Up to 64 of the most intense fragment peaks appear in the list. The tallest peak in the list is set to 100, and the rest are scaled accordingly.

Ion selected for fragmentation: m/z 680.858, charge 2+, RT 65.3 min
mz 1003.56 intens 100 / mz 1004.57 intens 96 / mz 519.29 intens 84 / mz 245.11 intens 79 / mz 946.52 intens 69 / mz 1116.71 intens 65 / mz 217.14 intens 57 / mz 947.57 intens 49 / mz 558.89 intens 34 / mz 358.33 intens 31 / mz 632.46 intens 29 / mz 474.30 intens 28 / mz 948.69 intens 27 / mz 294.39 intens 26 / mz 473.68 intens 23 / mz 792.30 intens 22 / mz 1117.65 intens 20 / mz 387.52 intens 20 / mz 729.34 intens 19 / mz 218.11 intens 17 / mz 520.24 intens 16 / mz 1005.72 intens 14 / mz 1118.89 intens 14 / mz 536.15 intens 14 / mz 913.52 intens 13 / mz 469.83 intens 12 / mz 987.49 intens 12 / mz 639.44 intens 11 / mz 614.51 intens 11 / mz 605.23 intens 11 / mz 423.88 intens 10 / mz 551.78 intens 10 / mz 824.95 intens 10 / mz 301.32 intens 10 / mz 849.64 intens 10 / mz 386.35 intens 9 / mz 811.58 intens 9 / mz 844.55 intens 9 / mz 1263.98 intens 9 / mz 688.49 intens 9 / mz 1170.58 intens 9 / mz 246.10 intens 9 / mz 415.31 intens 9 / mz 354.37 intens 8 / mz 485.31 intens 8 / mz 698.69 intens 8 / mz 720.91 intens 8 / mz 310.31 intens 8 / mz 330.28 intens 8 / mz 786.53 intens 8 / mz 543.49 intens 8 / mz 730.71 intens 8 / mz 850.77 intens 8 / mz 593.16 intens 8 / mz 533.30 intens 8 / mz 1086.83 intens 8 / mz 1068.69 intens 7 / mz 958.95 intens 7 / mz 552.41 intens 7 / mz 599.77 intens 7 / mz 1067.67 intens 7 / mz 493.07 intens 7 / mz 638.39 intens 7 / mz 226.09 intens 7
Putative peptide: PFIGPGC[Carbamidomethyl]LPQFK
Certainty: 99%
Modifications: carbamidomethylation on C7
Formula: C65H97N15O15S
Bond coverage: 8 of 11
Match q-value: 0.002
Measured neutral mass: 1359.701 Da
Peak identities: y9 = 1003.56, y4 = 519.29, b2 = 245.11, y8 = 946.52, y10 = 1116.71, a2 = 217.14, y8 iso1 = 947.57, y10^2+ = 558.89, b3 = 358.33, y5 = 632.46, y2 = 294.39, y6 = 792.30, y10 iso1 = 1117.65, b7 = 729.34, y4 iso1 = 520.24, y5-H2O = 614.51, y7 = 849.64, b4 = 415.31, a3 = 330.28, b6-NH3 = 552.41, b10 = 1067.67

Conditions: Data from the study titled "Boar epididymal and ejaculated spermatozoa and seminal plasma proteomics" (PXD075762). The origin of the sample is Sus scrofa domesticus. Sample conditions: strain: Pietrain; material: epididymal spermatozoa; health: mature fertile; fraction: gel band 17; extract: SDS extraction, SDS-PAGE in-gel tryptic digest. The protease used was trypsin. Recorded with CID fragmentation (instrument: LTQ Orbitrap Velos). Low-resolution MS/MS; allow 0.5 m/z on fragment masses.